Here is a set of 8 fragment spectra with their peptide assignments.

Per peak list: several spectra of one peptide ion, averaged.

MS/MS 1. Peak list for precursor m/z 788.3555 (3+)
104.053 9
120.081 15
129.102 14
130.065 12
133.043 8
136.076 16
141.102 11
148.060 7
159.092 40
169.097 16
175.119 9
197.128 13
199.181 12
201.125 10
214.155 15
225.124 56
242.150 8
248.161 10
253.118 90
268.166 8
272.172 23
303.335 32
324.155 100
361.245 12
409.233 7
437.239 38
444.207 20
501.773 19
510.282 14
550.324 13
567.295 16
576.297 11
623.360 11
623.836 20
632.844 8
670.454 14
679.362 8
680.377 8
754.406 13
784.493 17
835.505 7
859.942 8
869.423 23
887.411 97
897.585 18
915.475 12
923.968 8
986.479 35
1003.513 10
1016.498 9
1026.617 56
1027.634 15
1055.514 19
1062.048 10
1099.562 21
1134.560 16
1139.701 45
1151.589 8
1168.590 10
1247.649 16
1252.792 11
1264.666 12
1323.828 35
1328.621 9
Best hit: PAYSNNMAWC[Carbamidomethyl]LWDMLTHPR (confidence 99%)
Assignments:
imm M	104.053
imm C(cam)	133.043
imm Y	136.076
a_2	141.102
imm W	159.092
b_2	169.097
y_1	175.119
y_2	272.172
y_3	409.233
y_4	510.282
y_9-NH3++	576.297
y_5	623.360
y_6	754.406
y_7	869.423
y_8	1055.514
y_9-NH3	1151.589
y_9	1168.590
y_10	1328.621

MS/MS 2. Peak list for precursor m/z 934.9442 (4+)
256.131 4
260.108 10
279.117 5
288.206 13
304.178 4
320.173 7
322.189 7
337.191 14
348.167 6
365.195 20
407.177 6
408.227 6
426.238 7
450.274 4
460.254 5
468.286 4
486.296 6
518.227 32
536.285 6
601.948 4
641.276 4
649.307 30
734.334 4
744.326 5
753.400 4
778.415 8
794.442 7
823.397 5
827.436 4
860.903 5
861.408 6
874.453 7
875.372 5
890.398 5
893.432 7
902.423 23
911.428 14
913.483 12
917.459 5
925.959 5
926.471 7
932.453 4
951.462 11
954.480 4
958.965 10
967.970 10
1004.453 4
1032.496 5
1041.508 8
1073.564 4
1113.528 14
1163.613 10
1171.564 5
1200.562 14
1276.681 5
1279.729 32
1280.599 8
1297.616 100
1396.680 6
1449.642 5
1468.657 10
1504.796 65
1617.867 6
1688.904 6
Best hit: PGTFDPEMKDFTTPGVTIFMQVPSYGDELQNFK (confidence 99%)
Assignments:
b_3	256.131
int(MQ)	260.108
int(FM)	279.117
int(FMQ)	407.177
y_3	408.227
int(PGVTI)	468.286
b_5	518.227
y_4	536.285
y_11++	649.307
b_13++	734.334
b_7	744.326
y_6	778.415
b_16++	860.903
b_16++ isotope	861.408
b_8	875.372
b_17-H2O++	902.423
b_17++	911.428
y_8-H2O	932.453
b_18-H2O++	958.965
b_18++	967.970
b_19-H2O++	1032.496
b_19++	1041.508
y_9	1113.528
y_10	1200.562
y_11-NH3	1280.599
y_11	1297.616
y_12	1396.680
b_13-H2O	1449.642

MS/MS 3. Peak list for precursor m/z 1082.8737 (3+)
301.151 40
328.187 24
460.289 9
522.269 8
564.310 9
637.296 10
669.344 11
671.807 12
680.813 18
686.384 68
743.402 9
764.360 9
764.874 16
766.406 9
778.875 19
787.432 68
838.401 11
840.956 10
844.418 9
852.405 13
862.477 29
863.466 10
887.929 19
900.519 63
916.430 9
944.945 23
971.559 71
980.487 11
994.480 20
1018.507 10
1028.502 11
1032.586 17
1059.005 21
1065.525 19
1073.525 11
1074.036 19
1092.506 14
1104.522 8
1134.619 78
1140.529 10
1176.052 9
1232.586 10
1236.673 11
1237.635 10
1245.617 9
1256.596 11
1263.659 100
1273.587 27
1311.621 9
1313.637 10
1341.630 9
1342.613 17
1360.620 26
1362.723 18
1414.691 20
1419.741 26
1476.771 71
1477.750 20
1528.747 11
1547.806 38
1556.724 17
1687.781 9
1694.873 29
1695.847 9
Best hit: PGGASFKDHDTGVSPVFAGGVEYAITPEIATR (confidence 90%)
Assignments:
y_4	460.289
y_6	686.384
y_7	787.432
y_8	900.519
y_9	971.559
y_10	1134.619
y_11	1263.659
y_12	1362.723
y_13	1419.741
y_14	1476.771
y_14 isotope	1477.750
y_15	1547.806
y_16	1694.873

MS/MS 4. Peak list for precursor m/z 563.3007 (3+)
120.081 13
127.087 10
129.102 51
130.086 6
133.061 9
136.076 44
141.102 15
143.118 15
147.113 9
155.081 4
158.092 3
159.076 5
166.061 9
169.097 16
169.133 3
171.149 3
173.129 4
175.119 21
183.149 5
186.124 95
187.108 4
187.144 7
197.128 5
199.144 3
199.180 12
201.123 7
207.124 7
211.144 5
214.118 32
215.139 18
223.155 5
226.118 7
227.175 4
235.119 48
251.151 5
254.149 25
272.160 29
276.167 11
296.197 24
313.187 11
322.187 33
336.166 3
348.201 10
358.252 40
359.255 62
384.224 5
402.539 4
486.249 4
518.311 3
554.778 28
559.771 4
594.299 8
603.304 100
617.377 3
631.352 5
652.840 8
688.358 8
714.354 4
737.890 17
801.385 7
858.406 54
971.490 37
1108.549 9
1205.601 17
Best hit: NVVAVPHIGSATHETR (confidence 99%)
Assignments:
y_1-NH3	158.092
int(SA)	159.076
int(VP-CO)	169.133
int(VV-CO)	171.149
y_1	175.119
a_2	186.124
int(VP)	197.128
int(VV)	199.144
int(PH-CO)	207.124
b_2	214.118
int(HI-CO)	223.155
int(PH)	235.119
int(HI)	251.151
y_2	276.167
b_3	313.187
int(PHI)	348.201
b_4	384.224
y_9++	486.249
y_10++	554.778
y_11-H2O++	594.299
y_11++	603.304
y_12++	652.840
y_13++	688.358
y_6	714.354
y_14++	737.890
y_7	801.385
y_8	858.406
y_9	971.490
y_10	1108.549
y_11	1205.601

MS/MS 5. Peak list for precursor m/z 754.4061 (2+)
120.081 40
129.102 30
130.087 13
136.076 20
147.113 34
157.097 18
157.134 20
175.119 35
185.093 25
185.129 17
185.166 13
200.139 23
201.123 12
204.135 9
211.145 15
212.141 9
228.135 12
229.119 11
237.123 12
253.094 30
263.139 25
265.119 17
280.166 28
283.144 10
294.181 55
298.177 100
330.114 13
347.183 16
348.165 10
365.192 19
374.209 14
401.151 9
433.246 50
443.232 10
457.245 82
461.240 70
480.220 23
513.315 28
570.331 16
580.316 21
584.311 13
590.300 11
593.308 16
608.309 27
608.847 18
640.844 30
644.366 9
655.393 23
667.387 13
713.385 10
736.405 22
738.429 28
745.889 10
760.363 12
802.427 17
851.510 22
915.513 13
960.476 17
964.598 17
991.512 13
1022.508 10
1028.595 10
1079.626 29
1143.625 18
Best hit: NLHDLLM[Oxidation]AAPAGLR (confidence 99%)
Assignments:
y_1	175.119
a_2	200.139
b_2	228.135
b_3-H2O	347.183
b_3-NH3	348.165
b_3	365.192
int(LLM[Oxidation])	374.209
b_4	480.220
y_5	513.315
b_5	593.308
y_12-CH4SO++	608.847
y_12++	640.844
y_7	655.393
y_8-CH4SO	738.429
prec-NH3++	745.889
y_8	802.427
y_9-CH4SO	851.510
y_9	915.513
y_10-CH4SO	964.598
y_10	1028.595
y_11-CH4SO	1079.626
y_11	1143.625

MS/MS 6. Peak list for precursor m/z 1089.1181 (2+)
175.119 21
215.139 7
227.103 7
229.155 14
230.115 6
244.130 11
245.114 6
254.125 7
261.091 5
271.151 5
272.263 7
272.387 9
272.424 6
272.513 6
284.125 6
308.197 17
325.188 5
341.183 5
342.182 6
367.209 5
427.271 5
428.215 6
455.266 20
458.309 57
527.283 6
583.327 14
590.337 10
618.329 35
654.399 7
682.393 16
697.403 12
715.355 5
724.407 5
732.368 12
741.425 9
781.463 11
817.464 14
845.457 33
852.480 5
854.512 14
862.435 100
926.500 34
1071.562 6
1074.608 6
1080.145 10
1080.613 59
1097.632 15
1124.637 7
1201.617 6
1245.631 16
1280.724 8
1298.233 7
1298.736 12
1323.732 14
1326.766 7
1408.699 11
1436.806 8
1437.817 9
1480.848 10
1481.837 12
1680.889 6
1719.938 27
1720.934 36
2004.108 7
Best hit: NRIIAESISLPEIPADVLAR (confidence 90%)
Assignments:
y_1	175.119
b_2-NH3	254.125
b_2	271.151
int(PAD)	284.125
b_3-NH3	367.209
y_4	458.309
b_6	697.403
y_7-NH3	724.407
y_7	741.425
y_8	854.512
y_10	1080.613
b_10	1097.632
y_12	1280.724
b_12	1323.732
b_13	1436.806
b_13 isotope	1437.817
y_14	1480.848
y_14 isotope	1481.837
b_16	1719.938
b_16 isotope	1720.934

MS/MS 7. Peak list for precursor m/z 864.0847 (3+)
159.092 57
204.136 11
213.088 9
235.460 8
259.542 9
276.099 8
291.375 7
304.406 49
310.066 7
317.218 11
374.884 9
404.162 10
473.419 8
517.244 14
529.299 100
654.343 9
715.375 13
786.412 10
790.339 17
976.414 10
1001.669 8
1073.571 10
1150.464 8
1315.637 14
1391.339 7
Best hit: M[Oxidation]QQLSGEWVTVGTGWQAWPDLGK (confidence 99%)
Assignments:
imm W	159.092
y_2	204.136
int(PD)	213.088
b_2	276.099
y_3	317.218
b_3	404.162
b_4	517.244
y_5	529.299
y_6	715.375
y_7	786.412
b_7	790.339
b_8	976.414
y_12	1315.637

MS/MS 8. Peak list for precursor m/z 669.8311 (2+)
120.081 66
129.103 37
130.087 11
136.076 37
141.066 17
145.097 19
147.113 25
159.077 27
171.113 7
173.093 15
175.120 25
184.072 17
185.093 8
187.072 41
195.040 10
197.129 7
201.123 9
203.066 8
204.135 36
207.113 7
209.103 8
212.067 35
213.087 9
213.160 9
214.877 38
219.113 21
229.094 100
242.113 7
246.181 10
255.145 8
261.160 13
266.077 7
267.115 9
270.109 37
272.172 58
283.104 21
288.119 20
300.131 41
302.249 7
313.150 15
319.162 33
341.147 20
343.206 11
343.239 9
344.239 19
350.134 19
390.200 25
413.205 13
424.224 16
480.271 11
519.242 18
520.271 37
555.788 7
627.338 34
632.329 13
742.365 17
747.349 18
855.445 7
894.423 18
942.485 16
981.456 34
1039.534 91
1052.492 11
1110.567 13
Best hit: NNAPSLDFHAPR (confidence 99%)
Assignments:
imm F	120.081
y_1	175.120
int(PS)	185.093
int(SL)	201.123
int(HA)	209.103
b_2-NH3	212.067
b_2	229.094
y_2-NH3	255.145
y_2	272.172
b_3-NH3	283.104
b_3	300.131
y_3	343.206
int(PSLD)	413.205
y_4	480.271
y_9++	520.271
y_10++	555.788
y_5	627.338
y_6	742.365
y_7	855.445
y_8	942.485
y_9	1039.534
y_10	1110.567

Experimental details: The sample was obtained from Escherichia coli. Fragmentation method: HCD.